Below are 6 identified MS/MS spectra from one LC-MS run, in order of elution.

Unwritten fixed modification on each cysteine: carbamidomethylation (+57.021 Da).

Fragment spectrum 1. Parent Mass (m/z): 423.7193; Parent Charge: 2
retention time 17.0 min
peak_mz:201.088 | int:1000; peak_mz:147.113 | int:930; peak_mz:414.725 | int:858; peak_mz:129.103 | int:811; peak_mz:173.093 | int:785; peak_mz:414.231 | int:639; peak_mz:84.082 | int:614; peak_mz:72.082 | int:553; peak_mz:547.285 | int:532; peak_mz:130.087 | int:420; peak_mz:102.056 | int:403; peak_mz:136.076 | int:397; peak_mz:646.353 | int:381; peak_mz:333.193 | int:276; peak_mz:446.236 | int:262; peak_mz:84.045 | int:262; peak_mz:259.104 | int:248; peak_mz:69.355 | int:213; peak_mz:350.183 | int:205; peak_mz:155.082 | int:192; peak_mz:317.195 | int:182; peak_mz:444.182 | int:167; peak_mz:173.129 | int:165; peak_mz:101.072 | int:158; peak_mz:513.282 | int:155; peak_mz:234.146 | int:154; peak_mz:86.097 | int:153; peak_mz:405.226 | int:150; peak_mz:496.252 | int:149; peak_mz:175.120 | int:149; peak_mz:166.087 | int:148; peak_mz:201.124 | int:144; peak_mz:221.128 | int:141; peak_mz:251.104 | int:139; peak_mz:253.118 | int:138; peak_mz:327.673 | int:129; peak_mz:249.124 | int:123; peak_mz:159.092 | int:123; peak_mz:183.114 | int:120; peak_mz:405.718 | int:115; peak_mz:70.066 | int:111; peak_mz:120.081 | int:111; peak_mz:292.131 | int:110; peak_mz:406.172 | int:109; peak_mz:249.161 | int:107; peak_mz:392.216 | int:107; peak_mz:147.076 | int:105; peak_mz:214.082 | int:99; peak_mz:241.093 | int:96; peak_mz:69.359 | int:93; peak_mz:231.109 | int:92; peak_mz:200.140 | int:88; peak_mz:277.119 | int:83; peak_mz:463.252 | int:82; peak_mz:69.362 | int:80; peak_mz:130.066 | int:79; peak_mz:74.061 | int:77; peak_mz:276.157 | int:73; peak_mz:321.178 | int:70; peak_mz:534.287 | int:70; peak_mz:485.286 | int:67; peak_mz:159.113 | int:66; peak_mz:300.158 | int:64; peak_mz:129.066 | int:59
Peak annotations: b2 201.088 | a2 173.093 | imm. V 72.082 | y5 547.285 | imm. E 102.056 | y6 646.353 | y4 446.236 | imm. E-18 84.045 | y3 317.195 | y1 175.120 | imm. T 74.061 | b3 300.158
Top candidate: AEVTEAAR
Reliability: almost certain
Intensity explained: 31%
Bond coverage: 5 of 7
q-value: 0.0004

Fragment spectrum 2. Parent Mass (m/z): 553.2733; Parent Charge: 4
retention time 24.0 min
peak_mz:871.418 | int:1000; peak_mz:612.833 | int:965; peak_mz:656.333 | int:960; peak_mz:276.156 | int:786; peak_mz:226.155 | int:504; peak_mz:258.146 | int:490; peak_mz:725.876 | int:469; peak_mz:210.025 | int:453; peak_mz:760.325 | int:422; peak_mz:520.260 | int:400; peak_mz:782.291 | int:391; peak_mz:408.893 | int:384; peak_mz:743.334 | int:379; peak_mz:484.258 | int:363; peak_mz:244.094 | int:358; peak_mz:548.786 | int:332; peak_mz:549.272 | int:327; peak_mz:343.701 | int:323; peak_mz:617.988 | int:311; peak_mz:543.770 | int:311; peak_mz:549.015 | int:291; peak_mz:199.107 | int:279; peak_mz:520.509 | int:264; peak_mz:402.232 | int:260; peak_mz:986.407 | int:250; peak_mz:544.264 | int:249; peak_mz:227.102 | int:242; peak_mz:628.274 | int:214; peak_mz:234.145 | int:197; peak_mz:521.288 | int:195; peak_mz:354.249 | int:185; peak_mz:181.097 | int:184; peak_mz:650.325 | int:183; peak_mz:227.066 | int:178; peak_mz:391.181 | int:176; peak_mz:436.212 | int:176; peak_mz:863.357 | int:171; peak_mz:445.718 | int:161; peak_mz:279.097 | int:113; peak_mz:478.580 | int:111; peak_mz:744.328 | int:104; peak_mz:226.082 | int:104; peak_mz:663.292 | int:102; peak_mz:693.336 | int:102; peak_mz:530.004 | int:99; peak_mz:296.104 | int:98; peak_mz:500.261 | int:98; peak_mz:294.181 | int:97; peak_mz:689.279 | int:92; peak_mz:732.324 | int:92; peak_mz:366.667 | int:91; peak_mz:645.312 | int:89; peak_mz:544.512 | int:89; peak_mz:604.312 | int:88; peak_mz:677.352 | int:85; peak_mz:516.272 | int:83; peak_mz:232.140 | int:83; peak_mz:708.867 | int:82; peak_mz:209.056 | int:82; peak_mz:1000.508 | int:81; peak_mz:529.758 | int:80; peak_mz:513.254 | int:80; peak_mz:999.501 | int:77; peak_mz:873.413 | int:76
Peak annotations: y8 871.418 | y11^2+ 612.833 | y18^3+ 656.333 | int PK 226.155 | y13^2+ 725.876 | b7 760.325 | y11^3+ 408.893 | y13^3+ 484.258 | b2 244.094 | y17^3+ 617.988 | p-17^4+ 549.015 | int PE-28 199.107 | y4 402.232 | b9 986.407 | int PE 227.102 | y2 234.145 | int PKK 354.249 | b2-17 227.066 | y8^2+ 436.212 | b2-18 226.082 | y9^2+ 500.261 | b6 689.279 | a7 732.324 | y6 645.312 | y11-17^2+ 604.312 | y12^2+ 677.352 | y5 516.272 | y9 isotope 1000.508 | y9 999.501
Top candidate: DQDSRSAPEPKKPEENPASK
Reliability: almost certain
Intensity explained: 54%
Bond coverage: 12 of 19
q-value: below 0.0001

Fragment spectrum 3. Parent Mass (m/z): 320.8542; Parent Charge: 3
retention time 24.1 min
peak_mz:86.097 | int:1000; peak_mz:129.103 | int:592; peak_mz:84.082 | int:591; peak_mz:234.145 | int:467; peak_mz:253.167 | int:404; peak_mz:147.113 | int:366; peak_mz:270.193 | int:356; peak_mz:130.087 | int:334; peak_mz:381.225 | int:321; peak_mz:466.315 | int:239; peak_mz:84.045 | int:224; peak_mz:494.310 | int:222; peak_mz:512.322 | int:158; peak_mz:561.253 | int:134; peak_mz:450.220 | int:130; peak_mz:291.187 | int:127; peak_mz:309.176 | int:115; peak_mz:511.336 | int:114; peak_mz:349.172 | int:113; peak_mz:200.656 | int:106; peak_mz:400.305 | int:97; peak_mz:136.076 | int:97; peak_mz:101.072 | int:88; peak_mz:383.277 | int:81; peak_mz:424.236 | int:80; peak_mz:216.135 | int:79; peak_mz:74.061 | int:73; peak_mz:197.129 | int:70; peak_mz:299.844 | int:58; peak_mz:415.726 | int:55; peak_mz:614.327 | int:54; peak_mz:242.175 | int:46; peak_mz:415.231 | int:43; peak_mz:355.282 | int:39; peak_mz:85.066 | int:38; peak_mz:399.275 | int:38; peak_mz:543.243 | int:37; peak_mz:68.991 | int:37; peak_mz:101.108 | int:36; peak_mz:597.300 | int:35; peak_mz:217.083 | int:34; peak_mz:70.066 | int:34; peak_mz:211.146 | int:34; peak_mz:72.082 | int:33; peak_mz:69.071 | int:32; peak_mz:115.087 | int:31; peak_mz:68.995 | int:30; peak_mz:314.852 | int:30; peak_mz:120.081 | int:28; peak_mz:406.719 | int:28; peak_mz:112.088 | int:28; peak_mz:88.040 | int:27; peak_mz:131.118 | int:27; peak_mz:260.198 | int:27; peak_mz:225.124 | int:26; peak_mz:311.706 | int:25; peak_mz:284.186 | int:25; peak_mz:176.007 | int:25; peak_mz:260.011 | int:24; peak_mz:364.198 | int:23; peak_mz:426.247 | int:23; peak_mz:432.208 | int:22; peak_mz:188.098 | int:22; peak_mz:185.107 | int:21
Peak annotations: imm. L/I 86.097 | y1-18 129.103 | imm. K-17 84.082 | y2 234.145 | b2-17 253.167 | y1 147.113 | b2 270.193 | y1-17 130.087 | imm. Q-17 84.045 | b4-17 494.310 | y5-17 561.253 | y4 450.220 | b4 511.336 | y3 349.172 | imm. Q 101.072 | b3 383.277 | y7^2+ 424.236 | y2-18 216.135 | y1^2+ 74.061 | y7-17^2+ 415.726 | y7-18^2+ 415.231 | a3 355.282 | imm. K 101.108 | int TD 217.083 | p-18^3+ 314.852 | imm. R-17 112.088 | imm. D 88.040 | y4-18 432.208
Top candidate: LRIQTDSK
Reliability: almost certain
Intensity explained: 72%
Bond coverage: 7 of 7
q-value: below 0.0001

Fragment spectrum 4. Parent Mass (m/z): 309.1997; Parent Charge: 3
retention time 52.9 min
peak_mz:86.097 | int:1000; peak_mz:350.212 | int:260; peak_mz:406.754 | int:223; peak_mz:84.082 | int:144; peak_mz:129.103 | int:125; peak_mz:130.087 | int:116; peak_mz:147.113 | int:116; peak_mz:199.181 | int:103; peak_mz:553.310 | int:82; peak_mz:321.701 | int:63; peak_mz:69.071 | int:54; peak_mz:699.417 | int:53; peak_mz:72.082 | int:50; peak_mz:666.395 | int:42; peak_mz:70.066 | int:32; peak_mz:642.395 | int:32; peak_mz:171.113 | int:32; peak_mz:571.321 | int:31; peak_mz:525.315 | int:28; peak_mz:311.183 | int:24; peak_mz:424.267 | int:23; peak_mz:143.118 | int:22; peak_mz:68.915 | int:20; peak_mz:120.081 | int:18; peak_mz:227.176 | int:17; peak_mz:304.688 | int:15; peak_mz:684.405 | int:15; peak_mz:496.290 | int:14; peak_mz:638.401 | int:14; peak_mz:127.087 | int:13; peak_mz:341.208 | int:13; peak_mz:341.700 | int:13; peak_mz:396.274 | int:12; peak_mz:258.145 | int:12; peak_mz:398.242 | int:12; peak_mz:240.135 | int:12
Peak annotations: imm. L/I 86.097 | y6^2+ 350.212 | y7^2+ 406.754 | imm. K-17 84.082 | y1-18 129.103 | y1-17 130.087 | y1 147.113 | a2 199.181 | y5^2+ 321.701 | y6 699.417 | imm. P 70.066 | y5 642.395 | int LG 171.113 | int GPR 311.183 | int LGPR 424.267 | int LG-28 143.118 | b2 227.176 | int PRLE 496.290 | y6-18^2+ 341.208 | y6-17^2+ 341.700 | y2-18 258.145 | y7-17^2+ 398.242
Top candidate: ILGPRLEK
Reliability: almost certain
Intensity explained: 86%
Bond coverage: 4 of 7
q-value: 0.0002

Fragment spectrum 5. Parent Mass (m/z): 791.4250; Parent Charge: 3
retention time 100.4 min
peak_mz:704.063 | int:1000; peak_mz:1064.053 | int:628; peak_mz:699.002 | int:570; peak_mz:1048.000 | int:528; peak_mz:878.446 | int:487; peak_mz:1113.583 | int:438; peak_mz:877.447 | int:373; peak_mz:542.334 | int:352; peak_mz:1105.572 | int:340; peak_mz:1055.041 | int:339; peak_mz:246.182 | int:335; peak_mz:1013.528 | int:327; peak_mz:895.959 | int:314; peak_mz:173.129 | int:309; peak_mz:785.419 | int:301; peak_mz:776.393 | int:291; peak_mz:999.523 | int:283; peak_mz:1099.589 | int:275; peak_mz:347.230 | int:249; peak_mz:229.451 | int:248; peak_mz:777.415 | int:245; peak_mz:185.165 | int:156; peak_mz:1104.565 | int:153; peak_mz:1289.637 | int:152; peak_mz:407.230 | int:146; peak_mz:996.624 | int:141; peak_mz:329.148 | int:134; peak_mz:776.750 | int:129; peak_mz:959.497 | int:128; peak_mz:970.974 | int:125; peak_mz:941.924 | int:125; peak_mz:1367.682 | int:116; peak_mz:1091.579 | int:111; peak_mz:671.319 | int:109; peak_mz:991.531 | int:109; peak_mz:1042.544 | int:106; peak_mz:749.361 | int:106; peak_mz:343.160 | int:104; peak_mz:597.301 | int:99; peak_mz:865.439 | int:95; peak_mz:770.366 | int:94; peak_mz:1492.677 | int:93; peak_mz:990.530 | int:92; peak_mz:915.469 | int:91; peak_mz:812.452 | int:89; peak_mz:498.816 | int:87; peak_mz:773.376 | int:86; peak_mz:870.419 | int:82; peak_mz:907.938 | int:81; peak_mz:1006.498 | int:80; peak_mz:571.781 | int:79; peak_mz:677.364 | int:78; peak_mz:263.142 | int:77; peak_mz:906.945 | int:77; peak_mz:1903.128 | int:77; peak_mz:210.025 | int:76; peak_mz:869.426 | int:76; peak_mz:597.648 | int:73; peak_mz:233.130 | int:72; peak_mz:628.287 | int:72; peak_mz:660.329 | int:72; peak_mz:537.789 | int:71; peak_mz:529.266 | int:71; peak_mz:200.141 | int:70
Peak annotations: y20^3+ 704.063 | b20^2+ 1064.053 | b21^2+ 1113.583 | y10^2+ 542.334 | b20-18^2+ 1055.041 | y2 246.182 | b19^2+ 1013.528 | p-18^3+ 785.419 | y3 347.230 | b21-18^2+ 1104.565 | y9 996.624 | b9 959.497 | b7 749.361 | b17^2+ 915.469 | y15^2+ 812.452 | y9^2+ 498.816 | b11-18^2+ 571.781 | b17-17^2+ 906.945
Top candidate: FDTGRATPLNSESPVRTPVTVK
Reliability: highly likely
Intensity explained: 39%
Bond coverage: 9 of 21
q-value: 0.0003

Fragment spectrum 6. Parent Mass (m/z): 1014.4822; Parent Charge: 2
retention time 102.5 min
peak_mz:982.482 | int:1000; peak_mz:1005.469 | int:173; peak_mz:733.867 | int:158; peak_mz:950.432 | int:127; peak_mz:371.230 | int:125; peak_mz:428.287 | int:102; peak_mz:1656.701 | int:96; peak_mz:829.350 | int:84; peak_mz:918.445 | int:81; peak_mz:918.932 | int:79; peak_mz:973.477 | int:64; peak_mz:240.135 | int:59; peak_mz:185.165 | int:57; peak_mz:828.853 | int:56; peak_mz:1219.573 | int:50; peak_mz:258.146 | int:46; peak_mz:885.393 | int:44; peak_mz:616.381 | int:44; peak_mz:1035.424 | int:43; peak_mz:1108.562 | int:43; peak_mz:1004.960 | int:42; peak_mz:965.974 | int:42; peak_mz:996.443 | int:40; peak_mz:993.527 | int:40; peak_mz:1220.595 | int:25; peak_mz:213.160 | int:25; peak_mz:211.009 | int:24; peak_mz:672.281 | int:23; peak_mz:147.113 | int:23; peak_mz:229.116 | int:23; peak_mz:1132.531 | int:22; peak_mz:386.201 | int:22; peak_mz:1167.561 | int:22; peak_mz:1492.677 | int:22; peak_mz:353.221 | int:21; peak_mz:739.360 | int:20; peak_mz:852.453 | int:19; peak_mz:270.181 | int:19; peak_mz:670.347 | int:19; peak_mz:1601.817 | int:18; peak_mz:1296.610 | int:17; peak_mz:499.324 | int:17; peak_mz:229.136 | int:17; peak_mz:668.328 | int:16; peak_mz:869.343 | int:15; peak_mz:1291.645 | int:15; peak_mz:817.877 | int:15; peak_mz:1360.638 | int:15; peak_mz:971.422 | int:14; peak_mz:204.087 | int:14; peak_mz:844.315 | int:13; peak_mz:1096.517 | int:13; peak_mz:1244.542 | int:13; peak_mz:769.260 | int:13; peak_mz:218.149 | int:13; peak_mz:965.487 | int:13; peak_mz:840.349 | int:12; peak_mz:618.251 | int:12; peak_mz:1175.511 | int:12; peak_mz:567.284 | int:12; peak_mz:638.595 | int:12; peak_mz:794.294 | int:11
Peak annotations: p-64^2+ 982.482 | p-18^2+ 1005.469 | y12^2+ 733.867 | y5 616.381 | b8 1035.424 | y9 1108.562 | y8 993.527 | y1 147.113 | b8-64 971.422 | y2 218.149 | b13-18^2+ 840.349
Top candidate: WM(+15.99)IDSRDDFTEERLAK
Reliability: highly likely
Intensity explained: 47%
Bond coverage: 6 of 15
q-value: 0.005

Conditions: The sample is from Mus musculus. The sample: material: primary hepatocytes; genotype: liver-specific Cluh knockout. Cleaved with trypsin. These are HCD spectra acquired on Q Exactive.